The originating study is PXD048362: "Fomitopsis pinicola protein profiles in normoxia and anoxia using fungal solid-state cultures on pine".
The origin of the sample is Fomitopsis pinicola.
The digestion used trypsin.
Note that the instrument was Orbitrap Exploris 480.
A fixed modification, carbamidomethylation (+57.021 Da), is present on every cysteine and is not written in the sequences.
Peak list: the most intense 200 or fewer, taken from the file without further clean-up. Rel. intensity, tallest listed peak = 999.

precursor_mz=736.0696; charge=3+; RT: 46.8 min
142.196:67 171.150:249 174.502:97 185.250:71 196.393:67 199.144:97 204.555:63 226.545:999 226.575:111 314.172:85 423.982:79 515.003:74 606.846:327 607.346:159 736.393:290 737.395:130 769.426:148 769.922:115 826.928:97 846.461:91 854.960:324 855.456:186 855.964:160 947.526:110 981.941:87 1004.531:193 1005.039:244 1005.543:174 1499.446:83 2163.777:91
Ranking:
1) VVDALGNPIDGKGPINVSERR (confidence 0.90)
Elemental formula: C94H160N30O31 | Theoretical neutral mass: 2205.1866 Da | Mass error: +0.2 ppm | Matched intensity: 49% | Bond coverage: 5 of 20 | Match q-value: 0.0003 | Neutral mass: 2205.187 Da
Explained peaks:
- y11²⁺, 606.846
- y16²⁺, 854.960
- a2, 171.150
- y19²⁺+i, 1005.039
- y19²⁺, 1004.531
- y16²⁺+i, 855.456
- y19²⁺+2i, 1005.543
- y16²⁺+2i, 855.964
- y11²⁺+i, 607.346
- y14²⁺, 769.426
- y14²⁺+i, 769.922
- b2, 199.144
- b3, 314.172